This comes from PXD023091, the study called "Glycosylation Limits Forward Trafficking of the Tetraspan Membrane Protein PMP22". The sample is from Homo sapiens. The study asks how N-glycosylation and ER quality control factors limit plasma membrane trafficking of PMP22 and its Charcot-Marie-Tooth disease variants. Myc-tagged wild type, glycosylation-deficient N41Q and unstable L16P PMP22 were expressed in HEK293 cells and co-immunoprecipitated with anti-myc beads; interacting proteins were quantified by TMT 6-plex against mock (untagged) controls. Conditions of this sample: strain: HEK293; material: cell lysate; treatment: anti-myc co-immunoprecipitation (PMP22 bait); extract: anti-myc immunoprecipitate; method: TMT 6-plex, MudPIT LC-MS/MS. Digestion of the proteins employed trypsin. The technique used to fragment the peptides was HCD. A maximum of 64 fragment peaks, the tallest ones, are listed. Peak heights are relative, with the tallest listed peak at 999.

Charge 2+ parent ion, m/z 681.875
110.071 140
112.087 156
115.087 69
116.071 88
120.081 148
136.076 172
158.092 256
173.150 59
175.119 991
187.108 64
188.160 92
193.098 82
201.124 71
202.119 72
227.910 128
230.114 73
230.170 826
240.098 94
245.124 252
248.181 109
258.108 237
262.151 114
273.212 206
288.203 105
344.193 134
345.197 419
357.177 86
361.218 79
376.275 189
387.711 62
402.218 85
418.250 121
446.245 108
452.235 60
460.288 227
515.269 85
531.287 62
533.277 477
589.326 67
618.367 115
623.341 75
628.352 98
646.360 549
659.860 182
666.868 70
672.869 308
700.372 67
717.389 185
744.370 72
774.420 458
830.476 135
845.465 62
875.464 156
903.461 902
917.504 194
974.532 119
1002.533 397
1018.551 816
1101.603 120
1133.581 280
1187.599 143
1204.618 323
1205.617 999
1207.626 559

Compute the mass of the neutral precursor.
The neutral mass is 1361.735 Da, from (m/z − 1.00728) × 2.

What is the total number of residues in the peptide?
Number of residues: 10.

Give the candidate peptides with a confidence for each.
* [TMT6plex]-DTSIQEVVSR, probability 0.99

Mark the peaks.
imm. R-NH3 at 112.087; y1-NH3 at 158.092; y1 at 175.119; internal VS at 187.108; internal SI at 201.124; internal QE-CO at 230.114; cleaved tag at 230.170; internal QE-H2O at 240.098; y2-NH3 at 245.124; internal QE at 258.108; y2 at 262.151; y3-NH3 at 344.193; b1 at 345.197; internal QEV at 357.177; y3 at 361.218; a2 at 418.250; b2 at 446.245; y4 at 460.288; b3-H2O at 515.269; b3 at 533.277; y5 at 589.326; a4 at 618.367; b4-H2O at 628.352; b4 at 646.360; parent-H2O++ at 672.869; y6 at 717.389; b5 at 774.420; y7 at 830.476; a6 at 875.464; b6 at 903.461; y8 at 917.504; a7 at 974.532; b7 at 1002.533; y9 at 1018.551; b8 at 1101.603

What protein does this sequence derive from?
MAP7 domain-containing protein 3 (MAP7D3, Q8IWC1), residues 820 to 829.